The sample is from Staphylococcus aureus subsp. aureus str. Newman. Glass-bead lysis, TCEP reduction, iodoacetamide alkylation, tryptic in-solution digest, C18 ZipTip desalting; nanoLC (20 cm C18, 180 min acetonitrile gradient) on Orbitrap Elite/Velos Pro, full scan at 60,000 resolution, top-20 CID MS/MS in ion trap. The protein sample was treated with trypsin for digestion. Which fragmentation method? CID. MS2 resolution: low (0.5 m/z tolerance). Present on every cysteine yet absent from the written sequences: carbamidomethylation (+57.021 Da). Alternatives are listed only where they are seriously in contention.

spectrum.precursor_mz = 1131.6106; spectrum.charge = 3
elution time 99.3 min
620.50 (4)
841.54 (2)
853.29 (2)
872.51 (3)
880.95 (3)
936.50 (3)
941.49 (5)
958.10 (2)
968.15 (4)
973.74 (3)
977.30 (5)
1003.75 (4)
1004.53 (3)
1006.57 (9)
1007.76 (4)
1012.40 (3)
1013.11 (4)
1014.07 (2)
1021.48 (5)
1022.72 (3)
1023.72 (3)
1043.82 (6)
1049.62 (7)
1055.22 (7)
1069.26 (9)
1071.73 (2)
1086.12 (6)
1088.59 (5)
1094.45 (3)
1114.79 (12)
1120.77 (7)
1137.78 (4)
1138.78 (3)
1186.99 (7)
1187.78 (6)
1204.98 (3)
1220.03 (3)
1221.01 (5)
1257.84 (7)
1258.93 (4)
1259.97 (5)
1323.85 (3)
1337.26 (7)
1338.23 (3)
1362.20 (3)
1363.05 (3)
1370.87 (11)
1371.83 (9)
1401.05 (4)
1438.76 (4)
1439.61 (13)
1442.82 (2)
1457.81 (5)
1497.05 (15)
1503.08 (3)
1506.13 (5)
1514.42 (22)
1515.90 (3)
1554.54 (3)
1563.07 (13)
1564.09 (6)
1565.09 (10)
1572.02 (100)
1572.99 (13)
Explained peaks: {"1120.77": "y10", "1257.84": "y11 +H", "1370.87": "y12 +I", "841.54": "b7", "1401.05": "b26^2+", "1258.93": "y11 isotope", "1371.83": "y12 isotope"}
Interpretation: HQK(+8.01)PTQLNPEGGILETEAAIHVSNVQLLDPK(+8.01) - 90%
Mods: a heavy SILAC label on K3 and a heavy SILAC label on K31; Calculated monoisotopic mass: 3391.8071 Da; Backbone bonds with an ion: 5 of 30; Taxon: Staphylococcus aureus; Stretches of unproven order: H1-L7, N8-A19, V22-Q26, L27-K31